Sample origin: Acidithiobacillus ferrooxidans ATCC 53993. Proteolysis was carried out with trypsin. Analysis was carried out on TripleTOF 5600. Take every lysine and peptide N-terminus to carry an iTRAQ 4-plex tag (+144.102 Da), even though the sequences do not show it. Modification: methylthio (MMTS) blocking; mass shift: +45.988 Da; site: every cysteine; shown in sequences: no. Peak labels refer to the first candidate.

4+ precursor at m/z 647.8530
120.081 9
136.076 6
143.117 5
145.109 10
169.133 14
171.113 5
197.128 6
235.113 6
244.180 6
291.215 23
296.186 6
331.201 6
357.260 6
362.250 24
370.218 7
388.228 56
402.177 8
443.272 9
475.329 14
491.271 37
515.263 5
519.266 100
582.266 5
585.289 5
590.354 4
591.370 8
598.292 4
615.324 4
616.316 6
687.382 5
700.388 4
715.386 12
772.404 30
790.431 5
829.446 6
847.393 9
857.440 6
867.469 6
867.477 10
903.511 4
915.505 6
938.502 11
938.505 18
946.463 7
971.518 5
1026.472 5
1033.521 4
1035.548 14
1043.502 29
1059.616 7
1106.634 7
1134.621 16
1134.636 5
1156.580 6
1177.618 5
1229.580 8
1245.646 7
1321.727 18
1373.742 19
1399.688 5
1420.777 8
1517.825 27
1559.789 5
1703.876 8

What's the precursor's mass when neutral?
2587.383 Da, where the mass equals 4 times (m/z − 1.00728).

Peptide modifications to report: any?
Nope.

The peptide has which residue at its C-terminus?
Lysine (K).

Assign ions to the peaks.
120.081 → F immonium
145.109 → tag ion
169.133 → internal-PV-28
197.128 → internal-PV
244.180 → b1
291.215 → y1
331.201 → y5(2+)
362.250 → y2
370.218 → b3-18
388.228 → b3
475.329 → y3
491.271 → a4
519.266 → b4
590.354 → y4
616.316 → b5
715.386 → b6
772.404 → b7
790.431 → y6
867.477 → b8-18
903.511 → y7
1035.548 → y18(2+)
1059.616 → y8
1321.727 → y10
1420.777 → y11
1517.825 → y12
1703.876 → y14

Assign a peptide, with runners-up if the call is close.
VSGMPVGLGEPVFDRLEADIAK (99%)

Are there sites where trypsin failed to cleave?
Yes, 1: after R15.

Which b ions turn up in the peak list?
b1, b3, b4, b5, b6 and b7.

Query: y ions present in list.
y1, y2, y3, y4, y5, y6, y7, y8, y10, y11, y12, y14 and y18.